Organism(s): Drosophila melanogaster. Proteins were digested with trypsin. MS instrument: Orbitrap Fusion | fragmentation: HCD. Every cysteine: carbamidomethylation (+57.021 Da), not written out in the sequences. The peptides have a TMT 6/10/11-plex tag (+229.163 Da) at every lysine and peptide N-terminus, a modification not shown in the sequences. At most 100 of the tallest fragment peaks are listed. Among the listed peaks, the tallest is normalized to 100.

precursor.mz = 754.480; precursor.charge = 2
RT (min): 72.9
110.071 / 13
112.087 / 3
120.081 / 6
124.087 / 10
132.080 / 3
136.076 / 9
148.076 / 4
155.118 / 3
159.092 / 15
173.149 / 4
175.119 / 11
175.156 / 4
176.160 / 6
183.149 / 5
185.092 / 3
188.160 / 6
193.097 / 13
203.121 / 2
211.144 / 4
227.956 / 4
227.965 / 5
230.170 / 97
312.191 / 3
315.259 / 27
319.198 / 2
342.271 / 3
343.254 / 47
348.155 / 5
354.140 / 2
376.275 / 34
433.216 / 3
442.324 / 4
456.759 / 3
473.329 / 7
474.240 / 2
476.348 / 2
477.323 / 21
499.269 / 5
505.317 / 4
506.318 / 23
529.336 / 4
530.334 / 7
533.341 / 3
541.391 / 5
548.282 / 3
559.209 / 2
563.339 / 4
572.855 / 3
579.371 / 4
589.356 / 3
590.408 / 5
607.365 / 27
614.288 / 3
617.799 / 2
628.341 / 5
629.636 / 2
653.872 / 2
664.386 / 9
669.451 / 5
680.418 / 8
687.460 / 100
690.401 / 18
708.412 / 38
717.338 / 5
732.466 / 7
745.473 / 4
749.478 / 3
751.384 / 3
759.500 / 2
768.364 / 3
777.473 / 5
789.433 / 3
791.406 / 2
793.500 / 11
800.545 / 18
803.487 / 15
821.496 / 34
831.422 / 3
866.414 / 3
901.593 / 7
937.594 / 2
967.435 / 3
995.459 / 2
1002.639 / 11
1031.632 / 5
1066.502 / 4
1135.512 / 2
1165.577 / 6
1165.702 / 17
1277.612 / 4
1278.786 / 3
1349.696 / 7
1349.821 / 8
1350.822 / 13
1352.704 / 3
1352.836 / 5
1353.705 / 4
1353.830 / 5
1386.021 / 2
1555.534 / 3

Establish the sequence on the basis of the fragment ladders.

The precursor m/z of 754.480 at charge 2+ translates to a neutral mass of 1506.945 Da.

y series | from C-terminus | start H2O + H+ (19.018):
y1 376.275: +357.257 = K(+229.16)
y2 477.323: +101.048 = T
y3 590.408: +113.085 = L/I
y4 687.460: +97.052 = P
y5 800.545: +113.085 = L/I
y6 901.593: +101.048 = T
y7 1002.639: +101.046 = T
y8 1165.702: +163.063 = Y
Interval from the last y ion to the full peptide (MH+): 342.25 = L/I with the terminal +229.16

b series, reading in from the N-terminus, initial value a proton (1.007):
b1 343.254: +342.247 = L/I with the terminal +229.16
b2 506.318: +163.064 = Y
b3 607.365: +101.047 = T
b4 708.412: +101.047 = T
b5 821.496: +113.084 = L/I
b7 1031.632: +210.136 = a gap (could be L/I + P, in either order)
How far from the last b ion to MH+ minus water? 458.31 = a gap (could be K(+229.16) + T, in either order)

So the match is LYTTLPLTK, and its mass works out to 1506.943 Da. These steps cannot tell L from I.

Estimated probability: 0.99
Interpreted peaks: {"y1": 376.275, "y2": 477.323, "y3": 590.408, "y4": 687.460, "y5": 800.545, "y6": 901.593, "y7": 1002.639, "y8": 1165.702, "b1": 343.254, "b2": 506.318, "b3": 607.365, "b4": 708.412, "b5": 821.496, "b7": 1031.632, "y4-18": 669.451, "b3-18": 589.356, "b4-18": 690.401, "b5-18": 803.487, "a1": 315.259, "a3": 579.371, "a4": 680.418, "a5": 793.500, "prec-18^2": 745.473, "int. LP-28": 183.149, "int. LP": 211.144, "int. TLP": 312.191, "immonium Y": 136.076, "tag ion": 230.170}